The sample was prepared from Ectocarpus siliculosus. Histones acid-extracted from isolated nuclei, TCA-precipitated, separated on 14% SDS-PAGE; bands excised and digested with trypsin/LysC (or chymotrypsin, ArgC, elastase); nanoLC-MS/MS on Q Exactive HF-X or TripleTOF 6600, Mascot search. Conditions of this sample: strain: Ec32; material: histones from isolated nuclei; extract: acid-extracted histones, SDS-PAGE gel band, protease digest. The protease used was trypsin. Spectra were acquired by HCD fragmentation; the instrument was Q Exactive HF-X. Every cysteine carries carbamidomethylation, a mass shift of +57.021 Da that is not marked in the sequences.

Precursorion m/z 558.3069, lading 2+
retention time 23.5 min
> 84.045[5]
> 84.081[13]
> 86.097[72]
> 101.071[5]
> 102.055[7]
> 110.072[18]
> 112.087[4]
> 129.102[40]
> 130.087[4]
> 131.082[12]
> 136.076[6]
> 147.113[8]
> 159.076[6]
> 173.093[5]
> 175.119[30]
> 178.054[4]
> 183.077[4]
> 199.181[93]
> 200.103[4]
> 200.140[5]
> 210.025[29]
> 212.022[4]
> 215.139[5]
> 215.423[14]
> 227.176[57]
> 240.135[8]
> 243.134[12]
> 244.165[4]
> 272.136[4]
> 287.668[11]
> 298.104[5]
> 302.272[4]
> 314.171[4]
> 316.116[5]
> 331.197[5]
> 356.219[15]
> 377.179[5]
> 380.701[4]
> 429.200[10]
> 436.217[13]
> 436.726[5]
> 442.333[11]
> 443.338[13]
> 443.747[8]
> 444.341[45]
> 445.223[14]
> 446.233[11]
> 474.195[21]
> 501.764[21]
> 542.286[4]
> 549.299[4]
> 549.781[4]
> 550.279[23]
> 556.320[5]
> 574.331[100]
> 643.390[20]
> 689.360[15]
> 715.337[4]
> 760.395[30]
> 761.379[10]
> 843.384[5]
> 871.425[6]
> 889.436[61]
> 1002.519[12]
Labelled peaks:
147.113 y1
574.331 y5
287.668 y5^2+
689.360 y6
760.395 y7
380.701 y7^2+
889.436 y8
445.223 y8^2+
1002.519 y9
501.764 y9^2+
227.176 b2
356.219 b3
542.286 b5
129.102 y1-18
130.087 y1-17
556.320 y5-18
871.425 y8-18
436.217 y8-18^2+
199.181 a2
549.299 parent-18^2+
215.139 internal LE-28
243.134 internal LE
298.104 internal EAD-18
314.171 internal LEA
316.116 internal EAD
429.200 internal LEAD
84.045 immonium E-18
84.081 immonium K-17
86.097 immonium L/I
102.055 immonium E
112.087 immonium R-17
Candidate: ILEADPSSRK
Reliability: almost certain, 99%
Calculated mass: 1114.5982 Da
Bond coverage: 6 of 9
Protein's organism: Ectocarpus siliculosus
Precursor neutral mass: 1114.599 Da
Stretches of unproven order: P6-R9